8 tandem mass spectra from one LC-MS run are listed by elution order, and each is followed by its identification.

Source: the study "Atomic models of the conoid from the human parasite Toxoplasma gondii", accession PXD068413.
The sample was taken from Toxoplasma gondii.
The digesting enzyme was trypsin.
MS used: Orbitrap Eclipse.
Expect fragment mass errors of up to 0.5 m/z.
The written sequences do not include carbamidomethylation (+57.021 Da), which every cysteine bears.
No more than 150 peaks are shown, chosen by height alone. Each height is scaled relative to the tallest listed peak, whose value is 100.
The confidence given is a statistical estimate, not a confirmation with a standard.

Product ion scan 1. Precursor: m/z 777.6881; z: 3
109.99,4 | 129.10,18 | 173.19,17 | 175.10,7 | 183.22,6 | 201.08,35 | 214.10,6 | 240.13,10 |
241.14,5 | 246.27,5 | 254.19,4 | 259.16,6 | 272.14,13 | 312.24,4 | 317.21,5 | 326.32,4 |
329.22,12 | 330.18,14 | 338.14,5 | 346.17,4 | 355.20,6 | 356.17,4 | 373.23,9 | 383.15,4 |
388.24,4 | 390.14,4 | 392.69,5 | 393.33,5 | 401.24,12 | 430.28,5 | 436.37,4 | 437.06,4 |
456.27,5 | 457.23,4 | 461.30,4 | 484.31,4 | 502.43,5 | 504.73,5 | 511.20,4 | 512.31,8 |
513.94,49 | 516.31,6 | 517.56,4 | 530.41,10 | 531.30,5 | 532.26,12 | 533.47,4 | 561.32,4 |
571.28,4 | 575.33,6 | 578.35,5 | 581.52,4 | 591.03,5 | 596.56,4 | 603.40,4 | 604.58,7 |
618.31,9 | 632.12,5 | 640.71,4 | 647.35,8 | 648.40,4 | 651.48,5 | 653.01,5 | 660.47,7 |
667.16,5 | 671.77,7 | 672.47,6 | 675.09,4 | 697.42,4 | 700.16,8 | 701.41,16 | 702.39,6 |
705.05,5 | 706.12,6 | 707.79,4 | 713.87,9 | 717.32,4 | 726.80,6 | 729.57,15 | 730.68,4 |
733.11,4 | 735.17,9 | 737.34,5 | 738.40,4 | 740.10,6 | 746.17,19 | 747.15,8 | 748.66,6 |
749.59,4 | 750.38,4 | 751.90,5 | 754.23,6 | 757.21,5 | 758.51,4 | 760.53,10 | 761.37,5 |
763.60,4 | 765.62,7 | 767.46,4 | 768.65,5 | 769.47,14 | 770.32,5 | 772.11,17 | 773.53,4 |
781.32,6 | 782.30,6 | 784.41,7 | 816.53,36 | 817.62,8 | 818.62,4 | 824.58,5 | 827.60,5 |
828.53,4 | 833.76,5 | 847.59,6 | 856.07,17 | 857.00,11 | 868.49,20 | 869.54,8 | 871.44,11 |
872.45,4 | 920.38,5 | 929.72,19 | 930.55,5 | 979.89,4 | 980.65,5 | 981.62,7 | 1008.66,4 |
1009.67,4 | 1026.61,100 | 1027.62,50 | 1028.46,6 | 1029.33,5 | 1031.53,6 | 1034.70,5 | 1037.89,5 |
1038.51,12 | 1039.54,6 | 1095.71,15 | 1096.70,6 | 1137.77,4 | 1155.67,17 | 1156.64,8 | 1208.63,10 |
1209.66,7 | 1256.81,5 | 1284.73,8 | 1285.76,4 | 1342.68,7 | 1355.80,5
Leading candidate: EKDTFGTGSSLSSYSHDAAGTGR (near certain)
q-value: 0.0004
Protein: MIZ/SP-RING zinc finger domain-containing protein (TGME49_244910, S8GPW1)
Residues: 394-416
Taxon: Toxoplasma gondii
Labelled peaks: 109.99 -> imm. H, 175.10 -> y1+, 240.13 -> b2-H2O+, 373.23 -> b3+ or y4-NH3+, 461.30 -> y5+, 532.26 -> y6+, 647.35 -> y7+, 648.40 -> y7+ isotope, 784.41 -> y8+, 856.07 -> y18++, 871.44 -> y9+, 872.45 -> y9+ isotope, 929.72 -> y19++, 1208.63 -> y12+, 1209.66 -> y12+ isotope

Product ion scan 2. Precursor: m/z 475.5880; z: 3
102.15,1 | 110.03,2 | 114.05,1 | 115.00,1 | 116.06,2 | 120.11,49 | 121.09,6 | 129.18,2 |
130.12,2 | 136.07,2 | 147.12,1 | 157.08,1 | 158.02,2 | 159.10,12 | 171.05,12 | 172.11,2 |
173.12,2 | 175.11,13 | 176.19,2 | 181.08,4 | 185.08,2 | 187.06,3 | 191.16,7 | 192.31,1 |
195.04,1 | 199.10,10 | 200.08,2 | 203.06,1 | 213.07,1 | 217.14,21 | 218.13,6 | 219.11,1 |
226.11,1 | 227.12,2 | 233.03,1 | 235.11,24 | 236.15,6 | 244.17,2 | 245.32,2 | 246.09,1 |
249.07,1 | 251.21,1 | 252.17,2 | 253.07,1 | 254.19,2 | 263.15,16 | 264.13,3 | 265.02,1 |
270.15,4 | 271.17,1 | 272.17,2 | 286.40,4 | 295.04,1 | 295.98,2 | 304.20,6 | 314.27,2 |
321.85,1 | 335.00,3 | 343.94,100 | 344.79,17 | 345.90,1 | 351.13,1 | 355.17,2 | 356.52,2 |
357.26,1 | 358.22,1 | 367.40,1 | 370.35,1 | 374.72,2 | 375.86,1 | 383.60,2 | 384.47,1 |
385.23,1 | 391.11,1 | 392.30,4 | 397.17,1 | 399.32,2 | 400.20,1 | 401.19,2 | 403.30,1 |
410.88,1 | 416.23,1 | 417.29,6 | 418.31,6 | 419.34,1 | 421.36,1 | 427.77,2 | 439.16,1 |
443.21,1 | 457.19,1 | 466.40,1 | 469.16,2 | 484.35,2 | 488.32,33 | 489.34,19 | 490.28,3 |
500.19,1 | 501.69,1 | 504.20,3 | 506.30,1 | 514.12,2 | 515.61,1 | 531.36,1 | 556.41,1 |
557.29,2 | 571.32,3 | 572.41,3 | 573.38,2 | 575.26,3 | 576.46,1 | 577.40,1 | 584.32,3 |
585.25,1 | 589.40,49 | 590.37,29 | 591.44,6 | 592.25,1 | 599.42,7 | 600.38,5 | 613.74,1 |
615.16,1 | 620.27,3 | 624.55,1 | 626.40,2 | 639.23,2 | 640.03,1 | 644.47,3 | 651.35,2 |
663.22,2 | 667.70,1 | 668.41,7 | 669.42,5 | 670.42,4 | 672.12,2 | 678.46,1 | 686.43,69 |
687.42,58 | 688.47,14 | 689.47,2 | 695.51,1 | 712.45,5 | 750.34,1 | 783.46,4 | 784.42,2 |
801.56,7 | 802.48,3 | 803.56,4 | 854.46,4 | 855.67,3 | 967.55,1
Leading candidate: SVASLLAAHAAEER (very likely)
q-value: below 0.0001
Protein: Uncharacterized protein (TGME49_214600, S8G4F0)
Residues: 3693-3706
Taxon: Toxoplasma gondii
Labelled peaks: 110.03 -> imm. H, 159.10 -> a2+, 175.11 -> y1+, 187.06 -> b2+, 217.14 -> y3++, 304.20 -> y2+, 392.30 -> y7++, 427.77 -> y8++, 504.20 -> y4+, 557.29 -> y5-H2O+, 571.32 -> b6+, 575.26 -> y5+, 576.46 -> y5+ isotope, 584.32 -> y11++, 712.45 -> y6+, 783.46 -> y7+, 784.42 -> y7+ isotope, 854.46 -> y8+

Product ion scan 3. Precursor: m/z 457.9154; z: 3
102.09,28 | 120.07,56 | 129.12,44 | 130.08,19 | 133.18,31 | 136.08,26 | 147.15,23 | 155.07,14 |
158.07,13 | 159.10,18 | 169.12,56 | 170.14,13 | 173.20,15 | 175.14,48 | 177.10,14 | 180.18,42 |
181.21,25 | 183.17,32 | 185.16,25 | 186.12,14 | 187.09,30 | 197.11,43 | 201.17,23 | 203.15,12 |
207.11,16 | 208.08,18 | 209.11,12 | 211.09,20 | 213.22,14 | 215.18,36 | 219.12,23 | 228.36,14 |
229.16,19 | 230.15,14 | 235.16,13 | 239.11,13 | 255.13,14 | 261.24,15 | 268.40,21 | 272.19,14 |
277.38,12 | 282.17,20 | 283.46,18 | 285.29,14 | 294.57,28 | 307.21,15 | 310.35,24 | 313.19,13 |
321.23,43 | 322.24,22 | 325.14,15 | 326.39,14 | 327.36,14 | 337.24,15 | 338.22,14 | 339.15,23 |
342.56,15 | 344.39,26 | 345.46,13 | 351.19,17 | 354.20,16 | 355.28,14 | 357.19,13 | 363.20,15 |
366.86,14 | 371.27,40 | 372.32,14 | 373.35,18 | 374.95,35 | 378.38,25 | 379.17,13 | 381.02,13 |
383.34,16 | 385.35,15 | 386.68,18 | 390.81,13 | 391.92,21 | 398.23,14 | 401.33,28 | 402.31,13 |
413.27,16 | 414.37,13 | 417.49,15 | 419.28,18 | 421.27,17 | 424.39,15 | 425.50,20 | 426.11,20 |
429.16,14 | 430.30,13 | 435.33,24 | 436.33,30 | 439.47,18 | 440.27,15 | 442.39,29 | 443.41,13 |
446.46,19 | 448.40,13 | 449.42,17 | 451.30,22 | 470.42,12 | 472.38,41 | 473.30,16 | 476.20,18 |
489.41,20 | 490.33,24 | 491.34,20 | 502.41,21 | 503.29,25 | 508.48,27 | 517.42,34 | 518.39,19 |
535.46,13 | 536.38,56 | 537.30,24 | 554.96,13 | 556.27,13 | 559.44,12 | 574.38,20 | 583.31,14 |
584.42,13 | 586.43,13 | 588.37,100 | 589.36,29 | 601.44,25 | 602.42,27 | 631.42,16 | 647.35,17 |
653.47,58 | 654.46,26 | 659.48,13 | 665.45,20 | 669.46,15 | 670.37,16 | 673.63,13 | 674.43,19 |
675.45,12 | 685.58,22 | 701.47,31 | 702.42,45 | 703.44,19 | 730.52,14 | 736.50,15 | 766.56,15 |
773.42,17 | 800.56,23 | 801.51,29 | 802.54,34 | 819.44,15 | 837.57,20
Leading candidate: QPLPVATETM[Oxidation]LR (near certain)
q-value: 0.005
Protein: Alpha-carbonic anhydrase domain-containing protein (TGME49_297070, S8FBC4)
Residues: 406-417
Taxon: Toxoplasma gondii
Labelled peaks: 175.14 -> y1+, 321.23 -> b3-H2O+, 435.33 -> y3+, 436.33 -> b4+, 517.42 -> y9++, 535.46 -> b5+, 536.38 -> y4+, 537.30 -> y4+ isotope, 665.45 -> y5+

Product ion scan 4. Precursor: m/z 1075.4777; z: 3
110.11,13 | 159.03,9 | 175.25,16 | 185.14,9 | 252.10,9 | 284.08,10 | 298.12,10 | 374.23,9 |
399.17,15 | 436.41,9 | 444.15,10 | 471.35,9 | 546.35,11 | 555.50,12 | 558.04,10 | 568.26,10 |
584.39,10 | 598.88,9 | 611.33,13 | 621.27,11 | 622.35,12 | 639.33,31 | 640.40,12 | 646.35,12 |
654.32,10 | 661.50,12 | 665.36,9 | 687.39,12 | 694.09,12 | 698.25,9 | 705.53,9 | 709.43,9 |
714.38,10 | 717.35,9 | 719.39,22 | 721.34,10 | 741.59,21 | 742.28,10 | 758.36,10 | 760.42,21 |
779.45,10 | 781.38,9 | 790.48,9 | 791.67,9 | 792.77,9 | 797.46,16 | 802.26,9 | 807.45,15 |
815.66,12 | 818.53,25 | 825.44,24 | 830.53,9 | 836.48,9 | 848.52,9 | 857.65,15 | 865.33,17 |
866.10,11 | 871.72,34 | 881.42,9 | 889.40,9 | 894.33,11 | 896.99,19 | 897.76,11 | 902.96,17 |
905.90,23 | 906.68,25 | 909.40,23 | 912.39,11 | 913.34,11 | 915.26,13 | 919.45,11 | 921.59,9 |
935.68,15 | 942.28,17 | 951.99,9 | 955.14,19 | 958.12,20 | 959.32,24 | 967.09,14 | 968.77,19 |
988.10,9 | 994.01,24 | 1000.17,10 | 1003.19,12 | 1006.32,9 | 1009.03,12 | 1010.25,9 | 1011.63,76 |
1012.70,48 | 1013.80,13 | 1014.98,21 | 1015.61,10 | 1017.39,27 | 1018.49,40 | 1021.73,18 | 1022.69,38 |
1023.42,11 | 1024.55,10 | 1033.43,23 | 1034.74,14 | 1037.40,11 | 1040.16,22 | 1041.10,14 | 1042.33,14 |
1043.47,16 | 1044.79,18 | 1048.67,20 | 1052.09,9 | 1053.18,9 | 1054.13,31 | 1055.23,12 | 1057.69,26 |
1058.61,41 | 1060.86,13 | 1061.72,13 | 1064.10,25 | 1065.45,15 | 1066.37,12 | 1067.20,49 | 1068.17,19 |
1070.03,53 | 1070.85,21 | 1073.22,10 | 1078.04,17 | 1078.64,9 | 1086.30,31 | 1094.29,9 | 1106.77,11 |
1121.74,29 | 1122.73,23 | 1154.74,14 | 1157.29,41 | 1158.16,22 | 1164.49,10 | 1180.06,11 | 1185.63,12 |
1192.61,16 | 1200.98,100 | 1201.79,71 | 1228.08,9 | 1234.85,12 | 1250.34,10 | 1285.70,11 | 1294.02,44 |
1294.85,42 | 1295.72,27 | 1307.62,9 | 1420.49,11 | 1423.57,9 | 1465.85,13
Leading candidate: EAGEDHWSAAQGAWSCPAGAASRPESASAGPR (very likely)
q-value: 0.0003
Protein: Myosin light chain 3, related protein (TGME49_250840, S8EP93)
Residues: 253-284
Taxon: Toxoplasma gondii
Labelled peaks: 110.11 -> imm. H, 159.03 -> imm. W, 175.25 -> y1+, 621.27 -> b6-H2O+, 639.33 -> b6+, 640.40 -> b6+ isotope, 741.59 -> y16++, 825.44 -> b7+, 865.33 -> y18++, 871.72 -> y9+, 912.39 -> b8+, 958.12 -> y19++, 1086.30 -> y22++, 1121.74 -> y23++, 1157.29 -> y24++, 1185.63 -> y12+, 1200.98 -> y25++, 1294.02 -> y26++

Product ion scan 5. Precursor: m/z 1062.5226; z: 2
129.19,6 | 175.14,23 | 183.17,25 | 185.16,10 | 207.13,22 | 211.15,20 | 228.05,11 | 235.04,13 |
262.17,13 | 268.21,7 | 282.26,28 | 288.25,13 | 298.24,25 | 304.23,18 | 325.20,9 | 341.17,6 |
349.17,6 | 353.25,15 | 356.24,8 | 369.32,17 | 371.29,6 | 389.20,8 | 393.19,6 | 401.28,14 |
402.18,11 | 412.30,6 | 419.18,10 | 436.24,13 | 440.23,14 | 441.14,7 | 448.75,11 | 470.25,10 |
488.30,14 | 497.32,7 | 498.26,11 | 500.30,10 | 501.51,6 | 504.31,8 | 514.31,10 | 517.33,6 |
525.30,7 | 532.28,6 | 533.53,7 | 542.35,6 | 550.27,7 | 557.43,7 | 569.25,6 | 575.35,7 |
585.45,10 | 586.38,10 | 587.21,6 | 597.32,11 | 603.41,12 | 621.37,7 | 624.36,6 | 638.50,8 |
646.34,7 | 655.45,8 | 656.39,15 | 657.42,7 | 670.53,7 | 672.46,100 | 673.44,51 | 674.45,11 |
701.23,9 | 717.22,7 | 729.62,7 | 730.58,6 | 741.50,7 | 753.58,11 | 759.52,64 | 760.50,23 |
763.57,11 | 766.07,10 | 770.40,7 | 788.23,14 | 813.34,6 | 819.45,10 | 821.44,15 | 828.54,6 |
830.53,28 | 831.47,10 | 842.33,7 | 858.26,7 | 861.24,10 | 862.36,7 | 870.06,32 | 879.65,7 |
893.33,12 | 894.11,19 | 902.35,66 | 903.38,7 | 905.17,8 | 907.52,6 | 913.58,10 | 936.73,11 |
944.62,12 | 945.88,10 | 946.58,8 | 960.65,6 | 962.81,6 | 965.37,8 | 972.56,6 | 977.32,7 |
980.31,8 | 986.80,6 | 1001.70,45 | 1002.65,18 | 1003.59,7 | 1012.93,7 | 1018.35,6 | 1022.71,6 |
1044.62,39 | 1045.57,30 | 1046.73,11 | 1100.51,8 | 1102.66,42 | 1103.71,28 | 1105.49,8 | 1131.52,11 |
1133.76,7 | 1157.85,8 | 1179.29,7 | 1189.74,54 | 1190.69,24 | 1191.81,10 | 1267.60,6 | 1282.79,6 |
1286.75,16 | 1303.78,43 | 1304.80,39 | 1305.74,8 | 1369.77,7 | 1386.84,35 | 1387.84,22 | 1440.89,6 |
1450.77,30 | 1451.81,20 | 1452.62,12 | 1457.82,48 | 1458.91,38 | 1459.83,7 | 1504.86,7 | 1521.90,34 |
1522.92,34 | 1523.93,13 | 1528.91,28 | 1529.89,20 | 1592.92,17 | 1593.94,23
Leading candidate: SFSPLAAM[Oxidation]NSTGNASPSSLLR (near certain)
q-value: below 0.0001
Protein: Kelch repeat and K+ channel tetramerisation domain containing protein (TGME49_262150, S8F4L7)
Residues: 116-136
Taxon: Toxoplasma gondii
Labelled peaks: 175.14 -> y1+, 207.13 -> a2+, 235.04 -> b2+, 288.25 -> y2+, 304.23 -> b3-H2O+, 401.28 -> b4-H2O+ or y3+, 419.18 -> b4+, 488.30 -> y4+, 504.31 -> a5+, 514.31 -> b5-H2O+, 532.28 -> b5+, 557.43 -> y5-H2O+, 585.45 -> b6-H2O+, 603.41 -> b6+, 646.34 -> a7+, 655.45 -> y6-NH3+, 656.39 -> b7-H2O+, 672.46 -> y6+, 673.44 -> y6+ isotope, 674.45 -> b7+, 741.50 -> y7-H2O+, 759.52 -> y7+, 760.50 -> y7+ isotope, 821.44 -> b8+, 830.53 -> y8+, 831.47 -> y8+ isotope, 902.35 -> y18++, 907.52 -> a9+, 944.62 -> y9+, 1001.70 -> y10+, 1002.65 -> y10+ isotope, 1102.66 -> y11+, 1103.71 -> y11+ isotope, 1105.49 -> b11-H2O+, 1189.74 -> y12+, 1190.69 -> y12+ isotope, 1286.75 -> y13-NH3+, 1303.78 -> y13+, 1304.80 -> y13+ isotope, 1450.77 -> y14+, 1451.81 -> y14+ isotope, 1504.86 -> y15-NH3+, 1521.90 -> y15+, 1522.92 -> y15+ isotope, 1592.92 -> y16+

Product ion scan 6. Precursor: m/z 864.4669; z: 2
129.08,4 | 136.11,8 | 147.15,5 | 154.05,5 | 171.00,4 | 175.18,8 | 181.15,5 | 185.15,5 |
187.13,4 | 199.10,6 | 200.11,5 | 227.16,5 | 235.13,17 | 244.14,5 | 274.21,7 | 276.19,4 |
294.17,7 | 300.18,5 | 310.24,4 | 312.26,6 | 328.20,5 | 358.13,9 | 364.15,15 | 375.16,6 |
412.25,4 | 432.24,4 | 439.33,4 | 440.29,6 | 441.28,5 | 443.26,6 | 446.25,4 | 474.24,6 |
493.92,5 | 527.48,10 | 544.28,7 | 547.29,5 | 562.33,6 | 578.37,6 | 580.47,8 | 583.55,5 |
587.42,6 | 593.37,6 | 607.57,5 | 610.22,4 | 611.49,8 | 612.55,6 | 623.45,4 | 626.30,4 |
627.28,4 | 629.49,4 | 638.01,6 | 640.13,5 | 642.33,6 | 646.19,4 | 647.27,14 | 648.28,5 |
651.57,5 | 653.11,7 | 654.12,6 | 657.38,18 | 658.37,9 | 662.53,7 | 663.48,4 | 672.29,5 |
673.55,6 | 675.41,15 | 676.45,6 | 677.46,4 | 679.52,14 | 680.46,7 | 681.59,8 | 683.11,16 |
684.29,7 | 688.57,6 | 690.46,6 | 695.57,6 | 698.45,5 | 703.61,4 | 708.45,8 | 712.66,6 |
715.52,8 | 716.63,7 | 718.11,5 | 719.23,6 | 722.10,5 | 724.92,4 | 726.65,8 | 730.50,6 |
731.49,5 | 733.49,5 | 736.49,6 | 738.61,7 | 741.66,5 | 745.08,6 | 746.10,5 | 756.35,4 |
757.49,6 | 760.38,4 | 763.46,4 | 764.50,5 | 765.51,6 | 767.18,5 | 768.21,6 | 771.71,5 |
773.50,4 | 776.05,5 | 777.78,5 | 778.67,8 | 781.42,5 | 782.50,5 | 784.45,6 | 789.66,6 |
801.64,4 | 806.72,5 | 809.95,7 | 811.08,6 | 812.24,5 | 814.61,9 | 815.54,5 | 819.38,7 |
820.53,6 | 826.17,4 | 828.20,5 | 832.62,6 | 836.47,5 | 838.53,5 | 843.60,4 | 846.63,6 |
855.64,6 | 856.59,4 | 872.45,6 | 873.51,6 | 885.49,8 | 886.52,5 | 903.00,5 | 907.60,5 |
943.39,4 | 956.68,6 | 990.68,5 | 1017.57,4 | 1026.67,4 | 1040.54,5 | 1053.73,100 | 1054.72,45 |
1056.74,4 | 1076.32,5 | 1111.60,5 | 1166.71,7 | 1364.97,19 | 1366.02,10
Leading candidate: SM[Oxidation]EPTLPAAGGLLVVEK (near certain)
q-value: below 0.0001
Protein: Signal peptidase I protein (TGME49_268910, A0A125YN64)
Residues: 74-90
Taxon: Toxoplasma gondii
Labelled peaks: 147.15 -> y1+, 235.13 -> b2+, 276.19 -> y2+, 364.15 -> b3+, 443.26 -> b4-H2O+, 527.48 -> y11++, 544.28 -> b5-H2O+, 562.33 -> b5+, 587.42 -> y5+, 647.27 -> a6+, 657.38 -> b6-H2O+, 658.37 -> b6-H2O+ isotope, 675.41 -> b6+, 676.45 -> b6+ isotope, 683.11 -> y14++, 757.49 -> y7+, 814.61 -> y8+, 815.54 -> y8+ isotope, 956.68 -> y10+, 1053.73 -> y11+, 1054.72 -> y11+ isotope, 1364.97 -> y14+, 1366.02 -> y14+ isotope

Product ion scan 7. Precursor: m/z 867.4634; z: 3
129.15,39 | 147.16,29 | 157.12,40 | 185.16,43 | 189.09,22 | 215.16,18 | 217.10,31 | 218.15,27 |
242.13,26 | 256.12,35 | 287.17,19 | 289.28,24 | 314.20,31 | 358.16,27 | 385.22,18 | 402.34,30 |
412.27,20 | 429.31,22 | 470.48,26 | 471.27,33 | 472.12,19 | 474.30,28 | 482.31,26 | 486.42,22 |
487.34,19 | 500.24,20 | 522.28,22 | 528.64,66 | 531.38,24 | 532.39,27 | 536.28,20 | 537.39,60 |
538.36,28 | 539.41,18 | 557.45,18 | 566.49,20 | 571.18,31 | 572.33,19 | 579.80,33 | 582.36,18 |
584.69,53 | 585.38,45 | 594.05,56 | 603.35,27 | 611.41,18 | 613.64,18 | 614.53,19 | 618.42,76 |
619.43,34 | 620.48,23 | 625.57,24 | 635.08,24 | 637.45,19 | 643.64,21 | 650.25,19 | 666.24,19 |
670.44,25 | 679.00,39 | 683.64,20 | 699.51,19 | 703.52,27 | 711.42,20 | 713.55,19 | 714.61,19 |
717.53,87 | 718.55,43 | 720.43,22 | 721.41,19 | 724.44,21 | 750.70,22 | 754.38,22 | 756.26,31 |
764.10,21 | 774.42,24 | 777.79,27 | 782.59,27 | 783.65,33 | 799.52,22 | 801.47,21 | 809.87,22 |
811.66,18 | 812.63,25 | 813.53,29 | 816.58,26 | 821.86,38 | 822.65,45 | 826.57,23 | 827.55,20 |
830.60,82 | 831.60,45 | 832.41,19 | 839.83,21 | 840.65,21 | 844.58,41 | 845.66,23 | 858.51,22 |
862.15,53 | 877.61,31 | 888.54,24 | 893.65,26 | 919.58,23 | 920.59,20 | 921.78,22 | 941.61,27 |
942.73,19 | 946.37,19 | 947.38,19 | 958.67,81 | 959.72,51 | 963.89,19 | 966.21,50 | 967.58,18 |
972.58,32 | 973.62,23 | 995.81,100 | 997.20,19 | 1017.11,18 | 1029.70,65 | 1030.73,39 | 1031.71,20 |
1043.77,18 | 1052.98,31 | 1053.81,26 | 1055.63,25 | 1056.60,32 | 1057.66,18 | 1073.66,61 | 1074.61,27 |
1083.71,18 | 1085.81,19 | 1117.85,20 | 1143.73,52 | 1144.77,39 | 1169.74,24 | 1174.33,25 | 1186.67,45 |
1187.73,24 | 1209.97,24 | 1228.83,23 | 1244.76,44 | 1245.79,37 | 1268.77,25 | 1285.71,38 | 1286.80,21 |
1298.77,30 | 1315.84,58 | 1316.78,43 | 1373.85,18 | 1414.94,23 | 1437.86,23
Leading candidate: SEQEEKLQTLVATNAQLVSELAAK (near certain)
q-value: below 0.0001
Protein: Trichohyalin, putative (TGME49_242790, S8GPD1)
Residues: 1080-1103
Taxon: Toxoplasma gondii
Labelled peaks: 147.16 -> y1+, 217.10 -> b2+, 289.28 -> y3+, 402.34 -> y4+, 474.30 -> b4+, 531.38 -> y5+, 537.39 -> b9++, 594.05 -> b10++, 603.35 -> b5+, 618.42 -> y6+, 619.43 -> y6+ isotope, 643.64 -> b11++, 679.00 -> b12++, 717.53 -> y7+, 718.55 -> y7+ isotope, 812.63 -> y8-H2O+, 821.86 -> b15++, 830.60 -> y8+, 831.60 -> y8+ isotope, 844.58 -> b7+, 845.66 -> b7+ isotope, 941.61 -> y9-NH3+, 958.67 -> y9+, 959.72 -> y9+ isotope, 972.58 -> b8+, 973.62 -> b8+ isotope, 1029.70 -> y10+, 1030.73 -> y10+ isotope, 1055.63 -> b9-H2O+, 1056.60 -> b9-NH3+, 1057.66 -> b9-NH3+ isotope, 1073.66 -> b9+, 1074.61 -> b9+ isotope, 1143.73 -> y11+, 1144.77 -> y11+ isotope, 1186.67 -> b10+, 1187.73 -> b10+ isotope, 1244.76 -> y12+, 1245.79 -> y12+ isotope, 1268.77 -> b11-NH3+, 1285.71 -> b11+, 1286.80 -> b11+ isotope, 1315.84 -> y13+, 1316.78 -> y13+ isotope, 1414.94 -> y14+

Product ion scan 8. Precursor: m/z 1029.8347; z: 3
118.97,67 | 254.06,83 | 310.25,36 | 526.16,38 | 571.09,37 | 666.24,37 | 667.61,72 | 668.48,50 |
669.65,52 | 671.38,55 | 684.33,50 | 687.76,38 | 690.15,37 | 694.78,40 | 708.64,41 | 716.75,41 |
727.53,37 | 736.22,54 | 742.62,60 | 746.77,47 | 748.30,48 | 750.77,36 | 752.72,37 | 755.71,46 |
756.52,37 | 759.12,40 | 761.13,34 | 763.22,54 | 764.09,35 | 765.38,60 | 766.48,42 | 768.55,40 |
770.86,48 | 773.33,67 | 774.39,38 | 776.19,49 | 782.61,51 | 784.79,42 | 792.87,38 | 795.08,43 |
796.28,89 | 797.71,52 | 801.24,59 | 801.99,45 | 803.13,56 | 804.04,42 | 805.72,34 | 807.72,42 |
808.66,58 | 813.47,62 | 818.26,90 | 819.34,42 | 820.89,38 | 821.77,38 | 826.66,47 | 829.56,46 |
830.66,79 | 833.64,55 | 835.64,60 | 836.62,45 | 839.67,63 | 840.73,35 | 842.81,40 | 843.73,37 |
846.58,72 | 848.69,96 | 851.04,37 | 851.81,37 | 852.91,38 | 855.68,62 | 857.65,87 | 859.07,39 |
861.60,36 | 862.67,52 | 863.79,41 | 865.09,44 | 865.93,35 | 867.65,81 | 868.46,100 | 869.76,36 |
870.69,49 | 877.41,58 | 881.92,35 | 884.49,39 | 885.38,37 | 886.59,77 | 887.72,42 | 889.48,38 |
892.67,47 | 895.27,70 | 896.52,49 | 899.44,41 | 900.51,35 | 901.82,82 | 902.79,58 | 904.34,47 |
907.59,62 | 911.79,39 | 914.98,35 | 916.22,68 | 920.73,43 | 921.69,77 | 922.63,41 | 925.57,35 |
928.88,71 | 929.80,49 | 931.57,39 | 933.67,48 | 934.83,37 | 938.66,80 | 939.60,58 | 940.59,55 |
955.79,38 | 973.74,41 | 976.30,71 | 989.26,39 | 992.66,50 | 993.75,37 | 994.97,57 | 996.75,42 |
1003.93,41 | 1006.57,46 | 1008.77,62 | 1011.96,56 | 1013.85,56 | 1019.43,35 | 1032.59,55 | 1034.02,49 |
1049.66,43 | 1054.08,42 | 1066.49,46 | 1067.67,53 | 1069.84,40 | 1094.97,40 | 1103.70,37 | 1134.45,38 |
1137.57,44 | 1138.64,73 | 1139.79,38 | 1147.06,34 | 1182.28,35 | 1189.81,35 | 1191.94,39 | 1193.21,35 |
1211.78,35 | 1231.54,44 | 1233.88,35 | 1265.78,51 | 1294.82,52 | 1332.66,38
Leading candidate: VKEDVIAM[Oxidation]LTSETEM[Oxidation]LQAQAAEATANYK (very likely)
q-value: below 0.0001
Protein: Uncharacterized protein (TGME49_244470, S8GFE9)
Residues: 1242-1269
Taxon: Toxoplasma gondii
Labelled peaks: 310.25 -> y2+, 667.61 -> y6+, 855.68 -> b15++, 867.65 -> y8+, 938.66 -> y9+, 939.60 -> y9+ isotope, 976.30 -> b17++, 1011.96 -> b18++, 1265.78 -> y12+